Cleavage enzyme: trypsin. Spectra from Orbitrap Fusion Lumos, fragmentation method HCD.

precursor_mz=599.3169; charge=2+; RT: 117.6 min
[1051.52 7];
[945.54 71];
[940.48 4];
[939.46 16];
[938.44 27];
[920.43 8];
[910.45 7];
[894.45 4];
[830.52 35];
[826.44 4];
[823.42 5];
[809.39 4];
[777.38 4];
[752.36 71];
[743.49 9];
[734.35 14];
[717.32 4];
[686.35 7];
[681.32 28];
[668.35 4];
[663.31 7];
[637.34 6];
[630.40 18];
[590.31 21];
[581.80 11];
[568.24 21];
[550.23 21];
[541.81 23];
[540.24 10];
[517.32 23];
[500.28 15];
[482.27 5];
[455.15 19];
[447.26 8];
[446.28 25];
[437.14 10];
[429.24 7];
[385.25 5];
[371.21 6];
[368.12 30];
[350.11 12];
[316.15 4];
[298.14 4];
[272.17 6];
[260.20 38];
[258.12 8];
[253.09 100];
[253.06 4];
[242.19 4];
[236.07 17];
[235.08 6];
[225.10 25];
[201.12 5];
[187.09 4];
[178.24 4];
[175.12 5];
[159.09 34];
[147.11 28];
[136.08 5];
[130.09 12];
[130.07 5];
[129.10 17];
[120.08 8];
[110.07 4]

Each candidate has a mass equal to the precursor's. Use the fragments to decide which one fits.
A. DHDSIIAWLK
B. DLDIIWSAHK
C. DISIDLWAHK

DHDSIIAWLK (A). Matched b and y ion counts: 17 for A, 4 for B and 5 for C.

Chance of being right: 99%
Identified fragments: [(147.11, "y1 +K"), (260.20, "y2 +L"), (446.28, "y3 +W"), (517.32, "y4 +A"), (630.40, "y5 +I"), (743.49, "y6 +I"), (830.52, "y7 +S"), (945.54, "y8 +D"), (541.81, "y9 2+ +H"), (253.09, "b2 +DH"), (368.12, "b3 +D"), (455.15, "b4 +S"), (568.24, "b5 +I"), (681.32, "b6 +I"), (752.36, "b7 +A"), (938.44, "b8 +W"), (1051.52, "b9 +L"), (129.10, "y1-H2O"), (130.09, "y1-NH3"), (242.19, "y2-H2O"), (235.08, "b2-H2O"), (350.11, "b3-H2O"), (437.14, "b4-H2O"), (550.23, "b5-H2O"), (663.31, "b6-H2O"), (734.35, "b7-H2O"), (920.43, "b8-H2O"), (225.10, "a2"), (540.24, "a5"), (590.31, "p-H2O 2+"), (201.12, "internal SI"), (258.12, "internal AW"), (298.14, "internal DSI-H2O"), (316.15, "internal DSI"), (371.21, "internal IAW"), (385.25, "internal SIIA"), (429.24, "internal DSII"), (110.07, "imm. H"), (159.09, "imm. W")]